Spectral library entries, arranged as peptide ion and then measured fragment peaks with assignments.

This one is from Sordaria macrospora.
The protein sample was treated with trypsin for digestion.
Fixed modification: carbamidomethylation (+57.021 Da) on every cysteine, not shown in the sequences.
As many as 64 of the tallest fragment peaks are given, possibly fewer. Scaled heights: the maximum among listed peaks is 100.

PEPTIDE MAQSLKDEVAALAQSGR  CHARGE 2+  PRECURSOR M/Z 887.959
{129.102, 12} / {136.076, 5} / {175.090, 4} <a2> / {175.118, 4} <y1> / {198.087, 4} <QS-H2O internal>
{200.103, 3} <AQ internal> / {203.085, 5} <b2> / {216.098, 4} <QS internal> / {230.081, 7} / {232.140, 3} <y2>
{242.187, 3} <LK internal> / {297.125, 3} / {311.105, 4} / {314.153, 7} / {319.172, 7} <y3>
{331.143, 14} <b3> / {373.154, 3} / {382.208, 3} / {385.189, 8} / {399.206, 3}
{400.165, 15} <b4-H2O> / {418.174, 16} <b4> / {447.232, 8} <y4> / {485.254, 3} / {486.239, 3}
{503.264, 9} <a5> / {513.248, 9} <b5-H2O> / {518.268, 22} <y5> / {519.258, 4} / {531.258, 7} <b5>
{622.831, 9} <y12^2+> / {631.353, 16} <y6> / {672.354, 3} / {679.375, 3} <y13^2+> / {702.389, 26} <y7>
{722.892, 8} <y14^2+> / {756.365, 4} <b7-H2O> / {773.425, 49} <y8> / {774.382, 12} <b7> / {786.918, 10} <y15^2+>
{822.442, 10} <y16^2+> / {872.493, 27} <y9> / {878.960, 17} <precursor-H2O^2+> / {879.447, 7} <precursor-NH3^2+> / {903.423, 10} <b8>
{974.490, 3} / {996.428, 3} / {1001.537, 34} <y10> / {1002.503, 10} <b9> / {1073.532, 6} <b10>
{1099.533, 3} <y11-NH3> / {1116.564, 100} <y11> / {1144.569, 5} <b11> / {1206.555, 3} / {1244.653, 85} <y12>
{1257.648, 5} <b12> / {1263.573, 3} / {1328.680, 3} <b13> / {1357.743, 24} <y13> / {1426.759, 3} <y14-H2O>
{1444.768, 30} <y14> / {1464.658, 3} / {1554.828, 23} <y15-H2O> / {1738.877, 3}
Conf.: confident

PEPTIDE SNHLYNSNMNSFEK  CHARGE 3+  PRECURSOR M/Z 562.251
{120.077, 35} / {129.066, 10} / {129.102, 60} <y1-H2O> / {130.086, 31} <y1-NH3> / {136.076, 65} <Y immonium>
{147.113, 38} <y1> / {159.091, 6} / {175.119, 13} / {183.113, 13} / {196.145, 34}
{197.129, 19} / {201.124, 48} / {202.082, 19} <b2> / {207.112, 14} <SF-CO internal> / {211.107, 8}
{214.155, 48} / {224.139, 15} / {229.118, 19} / {235.109, 8} <SF internal> / {240.134, 8}
{242.149, 8} / {258.144, 29} <y2-H2O> / {262.139, 7} / {276.155, 26} <y2> / {294.150, 18}
{321.129, 16} <b3-H2O> / {339.140, 51} <b3> / {347.167, 7} / {364.234, 7} / {372.195, 18}
{407.194, 7} / {423.223, 25} <y3> / {425.201, 16} / {452.223, 48} <b4> / {491.244, 19}
{504.217, 9} / {510.257, 58} <y4> / {553.289, 59} / {555.220, 7} / {607.271, 26} <y5-NH3>
{615.286, 46} <b5> / {624.299, 84} <y5> / {650.286, 7} / {653.273, 8} / {654.289, 6}
{663.329, 42} / {729.335, 35} <b6> / {734.372, 21} / {735.370, 37} / {755.340, 78} <y6>
{768.331, 7} / {796.396, 58} / {798.353, 7} <b7-H2O> / {816.355, 12} <b7> / {852.346, 16} <y7-NH3>
{869.374, 31} <y7> / {881.426, 35} / {882.436, 100} / {895.466, 50} / {913.378, 9} <b8-NH3>
{930.405, 12} <b8> / {939.384, 28} <y8-NH3> / {956.400, 9} <y8> / {959.465, 9}
Conf.: confident

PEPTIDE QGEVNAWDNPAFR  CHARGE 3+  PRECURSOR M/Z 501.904
{120.081, 3} <F immonium> / {130.049, 2} / {130.065, 18} / {132.081, 5} / {136.075, 4}
{141.066, 3} / {158.092, 6} <a2> / {159.091, 100} <W immonium> / {169.097, 4} <PA internal> / {170.060, 4}
{175.119, 16} <y1> / {183.112, 5} / {186.087, 8} <b2> / {214.119, 5} <VN internal> / {230.077, 4} <DN internal>
{245.642, 18} <y4^2+> / {258.123, 5} <AW internal> / {264.631, 4} / {270.108, 2} / {285.087, 9}
{285.156, 2} <VNA internal> / {297.119, 7} <b3-H2O> / {298.103, 9} <b3-NH3> / {301.837, 4} / {302.113, 5} <WD internal>
{305.160, 3} <y2-NH3> / {315.130, 11} <b3> / {322.186, 12} <y2> / {335.146, 4} / {337.114, 6}
{351.166, 10} / {361.664, 8} / {369.177, 10} / {373.151, 14} <AWD internal> / {393.224, 19} <y3>
{396.187, 8} <b4-H2O> / {397.172, 6} <b4-NH3> / {399.129, 2} / {414.197, 6} <b4> / {459.250, 5}
{471.223, 2} / {473.251, 10} <y4-NH3> / {490.277, 96} <y4> / {510.231, 11} <b5-H2O> / {511.210, 9} <b5-NH3>
{528.245, 7} <b5> / {537.240, 3} <y9-NH3^2+> / {553.270, 4} / {559.301, 8} / {565.230, 2}
{570.266, 41} / {581.268, 23} <b6-H2O> / {582.251, 31} <b6-NH3> / {587.291, 7} <y5-NH3> / {599.273, 10} <b6>
{604.319, 67} <y5> / {615.287, 3} / {701.337, 3} <y6-H2O> / {702.322, 15} <y6-NH3> / {719.349, 74} <y6>
{730.313, 8} / {882.370, 6} <b8-H2O> / {888.393, 5} <y7-NH3> / {905.436, 9}
Conf.: confident

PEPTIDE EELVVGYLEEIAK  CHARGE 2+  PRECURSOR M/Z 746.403
{120.080, 3} / {129.102, 3} <y1-H2O> / {136.076, 8} <Y immonium> / {147.113, 4} <y1> / {171.149, 3} <VV-CO internal>
{185.165, 11} <LV-CO internal> / {195.076, 3} / {199.143, 3} <VV internal> / {201.123, 2} <y2-NH3> / {213.086, 4}
{213.159, 9} <LV internal> / {215.138, 2} <EL-CO internal> / {218.149, 7} <y2> / {229.117, 3} / {231.097, 16} <a2>
{241.081, 15} <b2-H2O> / {243.133, 8} <EL internal> / {259.092, 60} <b2> / {315.203, 2} / {320.160, 2} <VGY internal>
{326.170, 13} / {331.234, 9} <y3> / {334.176, 4} <GYL internal> / {342.201, 3} <ELV internal> / {344.183, 1} <a3>
{354.165, 43} <b3-H2O> / {358.161, 5} / {372.176, 53} <b3> / {425.240, 15} / {426.223, 2}
{433.241, 2} <y7^2+> / {443.254, 6} <y4-NH3> / {453.234, 13} <b4-H2O> / {460.275, 11} <y4> / {463.215, 4}
{471.245, 16} <b4> / {485.262, 2} <LEEI internal> / {535.240, 2} <YLEE internal> / {574.247, 2} / {589.320, 8} <y5>
{592.260, 10} / {663.307, 3} / {673.310, 2} / {677.339, 3} / {691.328, 10}
{702.403, 12} <y6> / {705.341, 6} / {762.381, 2} / {776.387, 6} / {790.398, 2} <b7>
{804.417, 6} / {805.382, 3} / {845.366, 7} / {865.469, 15} <y7> / {875.446, 3}
{904.451, 4} / {922.490, 100} <y8> / {946.422, 5} / {1015.569, 2} / {1021.555, 83} <y9>
{1045.500, 6} / {1079.567, 5} / {1120.627, 24} <y10> / {1233.689, 9}
Conf.: confident